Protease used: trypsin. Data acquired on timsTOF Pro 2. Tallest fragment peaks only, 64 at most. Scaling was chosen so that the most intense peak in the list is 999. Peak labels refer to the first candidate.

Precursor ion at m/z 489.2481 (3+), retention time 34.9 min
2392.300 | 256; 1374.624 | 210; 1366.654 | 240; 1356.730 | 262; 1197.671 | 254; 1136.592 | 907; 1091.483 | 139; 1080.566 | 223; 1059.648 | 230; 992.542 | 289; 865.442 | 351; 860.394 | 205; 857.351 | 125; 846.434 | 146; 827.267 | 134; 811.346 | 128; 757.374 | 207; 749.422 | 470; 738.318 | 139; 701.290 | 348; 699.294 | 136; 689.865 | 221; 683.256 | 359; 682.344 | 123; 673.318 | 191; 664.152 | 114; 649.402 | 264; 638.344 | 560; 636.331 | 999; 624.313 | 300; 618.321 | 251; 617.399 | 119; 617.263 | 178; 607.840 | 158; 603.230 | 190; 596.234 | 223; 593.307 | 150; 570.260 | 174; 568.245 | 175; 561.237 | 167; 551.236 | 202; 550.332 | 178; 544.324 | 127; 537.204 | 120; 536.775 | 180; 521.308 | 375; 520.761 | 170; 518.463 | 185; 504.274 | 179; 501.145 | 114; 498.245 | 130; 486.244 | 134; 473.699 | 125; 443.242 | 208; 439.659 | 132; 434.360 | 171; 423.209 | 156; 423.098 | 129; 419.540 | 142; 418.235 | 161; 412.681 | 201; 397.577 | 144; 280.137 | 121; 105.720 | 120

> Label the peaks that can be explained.
y4-NH3: 504.274
y4: 521.308
y11-NH3++: 624.313
y5: 636.331
y12++: 689.865
b7-H2O: 699.294
y6: 749.422
y7-H2O: 846.434
y8: 992.542
y10: 1136.592

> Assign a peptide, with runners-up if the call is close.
{"SNQGSKDLN[+0.9840]NFIK": "near certain, 98%"}